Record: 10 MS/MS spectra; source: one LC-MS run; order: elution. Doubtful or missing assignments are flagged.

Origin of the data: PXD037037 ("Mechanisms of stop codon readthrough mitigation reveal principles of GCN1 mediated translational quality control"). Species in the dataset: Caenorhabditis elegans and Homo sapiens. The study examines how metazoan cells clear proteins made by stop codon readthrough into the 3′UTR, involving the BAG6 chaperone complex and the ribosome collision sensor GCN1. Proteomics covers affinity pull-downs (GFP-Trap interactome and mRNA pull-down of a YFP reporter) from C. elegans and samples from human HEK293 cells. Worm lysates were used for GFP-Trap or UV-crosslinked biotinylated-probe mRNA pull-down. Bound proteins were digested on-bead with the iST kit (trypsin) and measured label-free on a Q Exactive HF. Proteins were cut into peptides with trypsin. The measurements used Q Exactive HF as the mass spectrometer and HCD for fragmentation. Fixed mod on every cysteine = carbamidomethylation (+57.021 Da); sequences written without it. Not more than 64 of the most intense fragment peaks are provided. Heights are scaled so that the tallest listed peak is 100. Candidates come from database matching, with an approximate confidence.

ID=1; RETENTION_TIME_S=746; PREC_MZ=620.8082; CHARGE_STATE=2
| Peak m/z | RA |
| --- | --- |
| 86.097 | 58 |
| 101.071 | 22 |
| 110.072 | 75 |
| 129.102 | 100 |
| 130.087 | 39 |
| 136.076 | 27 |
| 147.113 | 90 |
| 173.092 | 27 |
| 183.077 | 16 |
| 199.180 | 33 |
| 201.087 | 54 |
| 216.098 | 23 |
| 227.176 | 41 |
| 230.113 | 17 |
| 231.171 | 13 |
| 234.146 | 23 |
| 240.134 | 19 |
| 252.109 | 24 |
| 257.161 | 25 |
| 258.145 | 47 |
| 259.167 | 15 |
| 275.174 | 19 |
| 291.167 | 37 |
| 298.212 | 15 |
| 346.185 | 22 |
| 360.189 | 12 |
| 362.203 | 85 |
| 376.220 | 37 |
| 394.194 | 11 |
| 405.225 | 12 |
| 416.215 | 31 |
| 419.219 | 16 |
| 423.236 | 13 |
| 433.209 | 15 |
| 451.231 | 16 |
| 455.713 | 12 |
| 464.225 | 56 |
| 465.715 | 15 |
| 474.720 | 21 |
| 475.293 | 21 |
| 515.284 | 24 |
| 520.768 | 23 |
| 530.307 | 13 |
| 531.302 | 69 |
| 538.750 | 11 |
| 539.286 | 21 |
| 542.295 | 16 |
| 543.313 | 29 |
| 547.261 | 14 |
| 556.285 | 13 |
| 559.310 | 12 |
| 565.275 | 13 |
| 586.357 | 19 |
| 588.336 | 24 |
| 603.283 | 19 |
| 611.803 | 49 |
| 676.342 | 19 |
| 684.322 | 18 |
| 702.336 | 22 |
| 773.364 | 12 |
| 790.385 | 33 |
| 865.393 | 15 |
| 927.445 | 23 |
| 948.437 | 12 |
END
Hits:
#1 AELHNETMPAK	toss-up, 50%
Assignments:
86.10 → imm L/I
110.07 → imm H
129.10 → y1-H2O
130.09 → y1-NH3
147.11 → y1
173.09 → a2
183.08 → b2-H2O
201.09 → b2
423.24 → a4
451.23 → b4
455.71 → y8-NH3++
464.23 → y8++
520.77 → y9++
538.75 → b10-H2O++
547.26 → b5-H2O
565.28 → b5
611.80 → precursor-H2O++
676.34 → y6
773.36 → y7-NH3
790.39 → y7
927.45 → y8

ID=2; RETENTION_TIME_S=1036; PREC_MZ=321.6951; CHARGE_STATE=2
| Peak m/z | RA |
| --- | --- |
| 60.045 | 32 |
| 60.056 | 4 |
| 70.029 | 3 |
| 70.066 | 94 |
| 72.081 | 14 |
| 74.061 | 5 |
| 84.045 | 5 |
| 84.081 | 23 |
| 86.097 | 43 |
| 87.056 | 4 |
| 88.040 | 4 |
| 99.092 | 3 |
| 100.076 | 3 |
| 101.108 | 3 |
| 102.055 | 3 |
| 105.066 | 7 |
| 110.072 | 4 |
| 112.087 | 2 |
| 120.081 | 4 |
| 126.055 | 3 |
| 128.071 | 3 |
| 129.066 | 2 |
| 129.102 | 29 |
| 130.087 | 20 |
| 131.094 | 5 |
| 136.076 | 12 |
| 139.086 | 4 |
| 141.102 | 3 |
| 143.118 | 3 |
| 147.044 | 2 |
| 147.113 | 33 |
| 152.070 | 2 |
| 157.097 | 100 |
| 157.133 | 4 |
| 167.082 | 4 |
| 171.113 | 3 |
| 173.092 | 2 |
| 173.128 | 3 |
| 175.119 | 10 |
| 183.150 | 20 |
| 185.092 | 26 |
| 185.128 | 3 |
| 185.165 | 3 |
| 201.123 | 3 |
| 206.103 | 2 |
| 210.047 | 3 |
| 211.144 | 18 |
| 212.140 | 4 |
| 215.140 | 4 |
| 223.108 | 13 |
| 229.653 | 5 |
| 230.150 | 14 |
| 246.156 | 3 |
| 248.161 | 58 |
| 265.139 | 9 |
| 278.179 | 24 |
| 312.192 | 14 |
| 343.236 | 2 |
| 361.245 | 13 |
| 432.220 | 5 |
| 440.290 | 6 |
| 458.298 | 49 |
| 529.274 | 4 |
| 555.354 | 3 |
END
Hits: not identified

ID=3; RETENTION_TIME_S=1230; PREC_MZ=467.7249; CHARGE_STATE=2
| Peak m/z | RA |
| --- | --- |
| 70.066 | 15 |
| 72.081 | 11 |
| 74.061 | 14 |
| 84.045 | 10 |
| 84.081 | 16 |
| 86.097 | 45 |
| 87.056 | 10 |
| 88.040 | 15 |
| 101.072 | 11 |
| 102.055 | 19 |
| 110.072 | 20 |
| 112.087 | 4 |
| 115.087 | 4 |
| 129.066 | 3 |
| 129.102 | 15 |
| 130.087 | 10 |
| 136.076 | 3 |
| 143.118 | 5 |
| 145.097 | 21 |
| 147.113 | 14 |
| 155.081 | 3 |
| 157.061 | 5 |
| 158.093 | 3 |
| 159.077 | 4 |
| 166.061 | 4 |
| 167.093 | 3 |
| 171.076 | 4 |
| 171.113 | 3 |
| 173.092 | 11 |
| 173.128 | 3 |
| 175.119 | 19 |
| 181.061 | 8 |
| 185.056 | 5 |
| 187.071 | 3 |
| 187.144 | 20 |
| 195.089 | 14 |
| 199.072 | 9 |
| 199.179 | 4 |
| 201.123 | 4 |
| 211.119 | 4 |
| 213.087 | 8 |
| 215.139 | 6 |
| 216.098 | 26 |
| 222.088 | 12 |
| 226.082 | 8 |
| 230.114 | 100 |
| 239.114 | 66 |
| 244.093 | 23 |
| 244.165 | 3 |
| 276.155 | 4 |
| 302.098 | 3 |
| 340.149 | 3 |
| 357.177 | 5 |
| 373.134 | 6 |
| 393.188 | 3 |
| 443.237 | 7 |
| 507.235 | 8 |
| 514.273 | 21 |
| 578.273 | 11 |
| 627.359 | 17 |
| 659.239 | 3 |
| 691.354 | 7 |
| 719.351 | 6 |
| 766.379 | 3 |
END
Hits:
#1 NELANAM[+15.9949]R	likely, 75%
Assignments:
84.05 → imm E-H2O
86.10 → imm L/I
87.06 → a1
102.06 → imm E
112.09 → imm R-NH3
158.09 → y1-NH3
175.12 → y1
216.10 → a2
226.08 → b2-H2O
244.09 → b2
340.15 → b3-NH3
357.18 → b3
393.19 → y3
443.24 → y4-CH4SO
507.24 → y4
514.27 → y5-CH4SO
578.27 → y5
627.36 → y6-CH4SO
691.35 → y6

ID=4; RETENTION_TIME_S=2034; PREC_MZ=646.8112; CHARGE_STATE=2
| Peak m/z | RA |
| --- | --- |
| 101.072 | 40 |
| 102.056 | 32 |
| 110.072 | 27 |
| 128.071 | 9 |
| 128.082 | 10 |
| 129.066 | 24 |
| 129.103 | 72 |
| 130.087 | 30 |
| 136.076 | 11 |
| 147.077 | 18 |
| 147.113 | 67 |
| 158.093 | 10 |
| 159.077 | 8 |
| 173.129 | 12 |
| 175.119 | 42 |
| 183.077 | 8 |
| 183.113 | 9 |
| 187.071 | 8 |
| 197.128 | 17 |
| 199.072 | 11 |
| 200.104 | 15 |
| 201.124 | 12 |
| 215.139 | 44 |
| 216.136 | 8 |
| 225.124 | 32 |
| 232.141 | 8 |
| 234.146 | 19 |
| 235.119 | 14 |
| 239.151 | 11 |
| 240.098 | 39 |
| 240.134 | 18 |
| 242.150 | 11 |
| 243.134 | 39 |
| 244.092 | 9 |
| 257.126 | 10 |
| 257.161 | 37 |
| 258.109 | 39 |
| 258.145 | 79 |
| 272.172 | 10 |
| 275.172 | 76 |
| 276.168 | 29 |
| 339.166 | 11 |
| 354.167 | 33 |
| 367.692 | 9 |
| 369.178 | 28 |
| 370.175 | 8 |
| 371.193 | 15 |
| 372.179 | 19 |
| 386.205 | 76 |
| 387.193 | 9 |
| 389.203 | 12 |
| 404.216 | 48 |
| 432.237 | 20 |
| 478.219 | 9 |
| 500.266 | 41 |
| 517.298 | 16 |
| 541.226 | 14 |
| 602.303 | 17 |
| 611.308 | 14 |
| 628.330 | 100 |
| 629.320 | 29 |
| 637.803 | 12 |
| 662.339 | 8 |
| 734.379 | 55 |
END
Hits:
#1 QQVM[+15.9949]QAIDESK	toss-up, 60%
Assignments:
101.07 → a1
102.06 → imm E
129.10 → y1-H2O
130.09 → y1-NH3
147.11 → y1
216.14 → y2-H2O
234.15 → y2
240.10 → b2-NH3
257.13 → b2
339.17 → b3-NH3
387.19 → y7-NH3++
478.22 → y4
637.80 → precursor-H2O++
662.34 → y6

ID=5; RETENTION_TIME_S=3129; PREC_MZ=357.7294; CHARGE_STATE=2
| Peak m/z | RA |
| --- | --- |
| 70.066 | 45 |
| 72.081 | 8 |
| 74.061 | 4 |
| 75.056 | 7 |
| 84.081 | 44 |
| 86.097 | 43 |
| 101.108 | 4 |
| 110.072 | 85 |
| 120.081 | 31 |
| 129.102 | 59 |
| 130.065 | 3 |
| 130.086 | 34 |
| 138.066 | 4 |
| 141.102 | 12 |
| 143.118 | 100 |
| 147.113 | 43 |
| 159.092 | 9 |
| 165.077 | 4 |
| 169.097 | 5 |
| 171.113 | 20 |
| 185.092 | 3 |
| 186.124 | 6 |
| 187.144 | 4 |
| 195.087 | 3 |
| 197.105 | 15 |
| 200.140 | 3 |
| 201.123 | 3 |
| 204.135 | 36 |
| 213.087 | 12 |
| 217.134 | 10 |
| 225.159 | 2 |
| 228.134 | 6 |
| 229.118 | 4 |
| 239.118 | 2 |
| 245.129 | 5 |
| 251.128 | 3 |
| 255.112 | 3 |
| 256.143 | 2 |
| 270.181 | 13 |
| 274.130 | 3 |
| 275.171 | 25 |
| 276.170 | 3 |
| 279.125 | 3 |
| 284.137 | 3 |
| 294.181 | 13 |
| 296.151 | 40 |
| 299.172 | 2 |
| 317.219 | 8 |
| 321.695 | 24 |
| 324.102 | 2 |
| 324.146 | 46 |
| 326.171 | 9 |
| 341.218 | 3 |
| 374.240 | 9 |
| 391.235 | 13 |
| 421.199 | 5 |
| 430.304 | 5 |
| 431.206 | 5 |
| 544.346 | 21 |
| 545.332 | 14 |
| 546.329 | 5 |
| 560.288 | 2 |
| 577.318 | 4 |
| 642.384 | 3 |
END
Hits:
#1 GIGLVAGK	very likely, 90%
Error: +0.9 ppm; Matched intensity: 49%; Source protein: Dolichyl-diphosphooligosaccharide--protein glycosyltransferase 48 kDa subunit (ostb-1, P45971)
Assignments:
72.08 → imm V
84.08 → imm K-NH3
86.10 → imm L/I
101.11 → imm K
129.10 → y1-H2O
130.09 → y1-NH3
143.12 → a2
147.11 → y1
171.11 → b2
186.12 → y2-H2O
200.14 → a3
204.14 → y2
228.13 → b3
270.18 → internal-GLV
275.17 → y3
341.22 → b4
374.24 → y4
544.35 → y6

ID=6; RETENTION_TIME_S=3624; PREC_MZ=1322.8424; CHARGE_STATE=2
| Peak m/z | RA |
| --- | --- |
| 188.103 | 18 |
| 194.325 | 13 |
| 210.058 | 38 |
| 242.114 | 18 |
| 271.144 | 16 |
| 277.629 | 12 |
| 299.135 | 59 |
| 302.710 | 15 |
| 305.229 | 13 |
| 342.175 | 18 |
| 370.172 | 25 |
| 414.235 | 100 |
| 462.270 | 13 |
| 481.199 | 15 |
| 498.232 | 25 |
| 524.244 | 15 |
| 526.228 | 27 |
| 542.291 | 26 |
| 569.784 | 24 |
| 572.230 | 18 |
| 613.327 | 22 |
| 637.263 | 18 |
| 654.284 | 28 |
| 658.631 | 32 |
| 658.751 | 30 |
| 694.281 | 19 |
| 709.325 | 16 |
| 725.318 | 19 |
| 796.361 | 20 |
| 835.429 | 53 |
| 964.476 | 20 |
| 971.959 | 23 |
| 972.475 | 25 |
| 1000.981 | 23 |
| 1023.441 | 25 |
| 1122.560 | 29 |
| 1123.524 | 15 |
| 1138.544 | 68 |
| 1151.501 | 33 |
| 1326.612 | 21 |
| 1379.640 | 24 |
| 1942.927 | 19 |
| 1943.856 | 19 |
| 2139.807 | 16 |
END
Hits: no peptide assigned

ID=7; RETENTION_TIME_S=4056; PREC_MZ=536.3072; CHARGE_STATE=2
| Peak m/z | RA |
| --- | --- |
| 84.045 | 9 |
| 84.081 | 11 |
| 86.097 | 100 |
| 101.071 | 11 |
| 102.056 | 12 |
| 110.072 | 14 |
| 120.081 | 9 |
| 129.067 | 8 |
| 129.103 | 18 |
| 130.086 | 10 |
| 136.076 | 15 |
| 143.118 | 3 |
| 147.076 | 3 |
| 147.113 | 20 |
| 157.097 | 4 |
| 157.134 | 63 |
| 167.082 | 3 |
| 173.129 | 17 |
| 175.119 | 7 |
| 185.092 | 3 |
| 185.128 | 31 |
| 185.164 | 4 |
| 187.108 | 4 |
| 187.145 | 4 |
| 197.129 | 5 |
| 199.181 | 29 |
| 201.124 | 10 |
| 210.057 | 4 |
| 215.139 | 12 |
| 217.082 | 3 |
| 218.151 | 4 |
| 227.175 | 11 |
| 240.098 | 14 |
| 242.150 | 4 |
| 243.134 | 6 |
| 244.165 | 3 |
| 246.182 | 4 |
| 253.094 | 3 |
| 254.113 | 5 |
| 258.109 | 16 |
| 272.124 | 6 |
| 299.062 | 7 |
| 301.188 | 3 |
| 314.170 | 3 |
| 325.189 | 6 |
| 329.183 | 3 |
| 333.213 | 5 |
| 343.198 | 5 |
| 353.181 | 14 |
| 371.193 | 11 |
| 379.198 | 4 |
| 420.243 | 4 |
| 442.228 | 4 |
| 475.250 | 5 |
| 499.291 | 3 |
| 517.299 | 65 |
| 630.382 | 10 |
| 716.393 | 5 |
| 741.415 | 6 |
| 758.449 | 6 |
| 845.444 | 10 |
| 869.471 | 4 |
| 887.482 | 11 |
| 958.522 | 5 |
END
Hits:
#1 ALEQIPSSVK	near certain, 99%
Error: +2.5 ppm; Matched intensity: 70%; Source protein: Pre-mRNA-processing factor 6 (prp-6, Q9GRZ2)
Assignments:
84.05 → imm E-H2O
84.08 → imm K-NH3
86.10 → imm L/I
101.07 → imm Q
102.06 → imm E
129.10 → y1-H2O
130.09 → y1-NH3
147.11 → y1
157.10 → internal-PS-CO
157.13 → a2
167.08 → internal-PS-H2O
185.09 → internal-PS
185.13 → b2
187.11 → internal-SV
215.14 → internal-LE-CO
240.10 → internal-EQ-H2O
242.15 → internal-QI
243.13 → internal-LE
246.18 → y2
254.11 → internal-PSS-H2O
258.11 → internal-EQ
272.12 → internal-PSS
314.17 → b3
333.21 → y3
353.18 → internal-LEQ-H2O
371.19 → internal-LEQ
420.24 → y4
442.23 → b4
499.29 → y5-H2O
517.30 → y5
630.38 → y6
741.42 → y7-NH3
869.47 → y8-H2O
887.48 → y8

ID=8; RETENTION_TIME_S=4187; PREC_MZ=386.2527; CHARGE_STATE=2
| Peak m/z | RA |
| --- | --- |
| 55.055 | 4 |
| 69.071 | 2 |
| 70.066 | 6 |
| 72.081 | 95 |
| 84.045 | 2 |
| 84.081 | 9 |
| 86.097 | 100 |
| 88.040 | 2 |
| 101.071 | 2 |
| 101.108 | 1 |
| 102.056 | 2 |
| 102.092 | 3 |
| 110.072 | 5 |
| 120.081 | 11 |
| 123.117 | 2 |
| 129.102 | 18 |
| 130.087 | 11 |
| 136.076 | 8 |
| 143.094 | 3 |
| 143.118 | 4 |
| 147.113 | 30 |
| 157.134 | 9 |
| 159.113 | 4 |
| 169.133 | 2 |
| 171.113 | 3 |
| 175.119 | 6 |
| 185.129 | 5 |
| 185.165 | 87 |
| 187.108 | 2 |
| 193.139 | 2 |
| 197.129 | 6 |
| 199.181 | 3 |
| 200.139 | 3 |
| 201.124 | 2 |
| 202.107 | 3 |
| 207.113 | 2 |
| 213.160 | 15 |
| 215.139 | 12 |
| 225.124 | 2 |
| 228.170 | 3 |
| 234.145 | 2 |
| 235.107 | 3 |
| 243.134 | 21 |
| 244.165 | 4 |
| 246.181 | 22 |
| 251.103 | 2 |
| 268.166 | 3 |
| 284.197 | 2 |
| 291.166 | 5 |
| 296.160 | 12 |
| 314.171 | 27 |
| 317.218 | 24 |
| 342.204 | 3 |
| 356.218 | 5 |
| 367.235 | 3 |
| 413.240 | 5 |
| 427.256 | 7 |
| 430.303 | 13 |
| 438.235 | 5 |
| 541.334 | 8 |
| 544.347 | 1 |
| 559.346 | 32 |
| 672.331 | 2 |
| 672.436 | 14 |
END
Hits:
#1 VLEIAVK	very likely, 95%
Error: +0.9 ppm; Matched intensity: 84%
Assignments:
72.08 → imm V
84.05 → imm E-H2O
84.08 → imm K-NH3
86.10 → imm L/I
101.11 → imm K
102.06 → imm E
129.10 → y1-H2O
130.09 → y1-NH3
143.12 → internal-AV-CO
147.11 → y1
157.13 → internal-IA-CO
171.11 → internal-AV
185.13 → internal-IA
185.17 → a2
213.16 → b2
215.14 → internal-LE-CO
225.12 → internal-LE-H2O
228.17 → y2-H2O
243.13 → internal-LE
246.18 → y2
284.20 → internal-IAV
296.16 → internal-EIA-H2O
314.17 → internal-EIA
317.22 → y3
342.20 → b3
356.22 → internal-LEI
413.24 → internal-EIAV
427.26 → internal-LEIA
430.30 → y4
541.33 → y5-H2O
559.35 → y5
672.44 → y6

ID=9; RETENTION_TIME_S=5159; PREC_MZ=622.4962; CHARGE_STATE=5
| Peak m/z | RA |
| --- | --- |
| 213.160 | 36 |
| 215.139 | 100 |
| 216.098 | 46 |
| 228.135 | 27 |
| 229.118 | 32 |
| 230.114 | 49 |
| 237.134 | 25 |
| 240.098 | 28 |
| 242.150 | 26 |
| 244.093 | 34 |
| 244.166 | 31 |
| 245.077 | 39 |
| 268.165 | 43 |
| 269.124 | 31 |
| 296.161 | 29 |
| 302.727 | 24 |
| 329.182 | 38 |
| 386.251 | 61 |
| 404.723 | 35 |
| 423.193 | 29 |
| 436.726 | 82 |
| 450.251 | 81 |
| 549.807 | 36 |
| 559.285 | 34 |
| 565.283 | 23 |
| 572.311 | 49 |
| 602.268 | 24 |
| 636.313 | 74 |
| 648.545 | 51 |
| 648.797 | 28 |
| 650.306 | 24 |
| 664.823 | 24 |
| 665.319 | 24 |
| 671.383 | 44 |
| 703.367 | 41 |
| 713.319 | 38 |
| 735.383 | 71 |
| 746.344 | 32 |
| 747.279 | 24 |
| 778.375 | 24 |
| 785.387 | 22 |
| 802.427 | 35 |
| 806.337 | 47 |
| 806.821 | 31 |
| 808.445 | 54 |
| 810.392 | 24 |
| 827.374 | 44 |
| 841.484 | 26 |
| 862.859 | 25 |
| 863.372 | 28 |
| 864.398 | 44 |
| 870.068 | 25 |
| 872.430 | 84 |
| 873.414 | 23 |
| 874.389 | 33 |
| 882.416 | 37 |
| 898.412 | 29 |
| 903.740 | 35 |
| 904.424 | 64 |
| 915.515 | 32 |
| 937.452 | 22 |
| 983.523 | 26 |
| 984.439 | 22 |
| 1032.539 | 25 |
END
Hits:
#1 NATLTQENVHEHDQYDDLIHVADM[+15.9949]RK	near certain, 99%
Error: +2.6 ppm; Matched intensity: 42%; Source protein: ZM domain-containing protein (hpo-34, Q6A2D2)
Assignments:
269.12 → b3-H2O
329.18 → y8+++
386.25 → y3-CH4SO
404.72 → y7-CH4SO++
436.73 → y7++
450.25 → y3
549.81 → y9++
565.28 → y4
572.31 → y5-CH4SO
636.31 → y5
664.82 → y11++
665.32 → y11++ isotope
671.38 → y6-CH4SO
713.32 → y17+++
735.38 → y6
746.34 → b19+++
808.45 → y7-CH4SO
810.39 → y13++
827.37 → y20+++
870.07 → y21+++
872.43 → y7
903.74 → y22+++

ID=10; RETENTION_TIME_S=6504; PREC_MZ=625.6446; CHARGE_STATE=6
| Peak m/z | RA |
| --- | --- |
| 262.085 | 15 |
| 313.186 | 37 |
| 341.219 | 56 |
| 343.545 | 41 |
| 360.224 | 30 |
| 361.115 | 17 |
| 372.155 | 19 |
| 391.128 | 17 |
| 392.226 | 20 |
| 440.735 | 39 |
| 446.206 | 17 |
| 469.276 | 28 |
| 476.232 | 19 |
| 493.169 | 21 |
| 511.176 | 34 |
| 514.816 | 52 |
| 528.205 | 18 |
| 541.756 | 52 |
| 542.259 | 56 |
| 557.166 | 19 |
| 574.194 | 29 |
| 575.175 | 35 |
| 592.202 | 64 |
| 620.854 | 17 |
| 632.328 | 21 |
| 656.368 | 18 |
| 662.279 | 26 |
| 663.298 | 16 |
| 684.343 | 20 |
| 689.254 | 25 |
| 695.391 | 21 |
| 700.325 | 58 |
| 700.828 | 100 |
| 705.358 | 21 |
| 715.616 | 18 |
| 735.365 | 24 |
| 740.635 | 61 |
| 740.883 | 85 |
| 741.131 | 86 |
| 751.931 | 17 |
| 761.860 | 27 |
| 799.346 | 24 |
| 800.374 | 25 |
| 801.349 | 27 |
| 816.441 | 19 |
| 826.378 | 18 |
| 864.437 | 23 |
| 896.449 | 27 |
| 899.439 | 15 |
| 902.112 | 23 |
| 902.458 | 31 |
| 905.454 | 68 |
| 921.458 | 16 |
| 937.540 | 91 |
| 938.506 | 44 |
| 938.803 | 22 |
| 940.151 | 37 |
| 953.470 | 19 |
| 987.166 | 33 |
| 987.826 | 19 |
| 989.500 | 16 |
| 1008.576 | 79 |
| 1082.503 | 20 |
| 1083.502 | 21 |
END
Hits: none found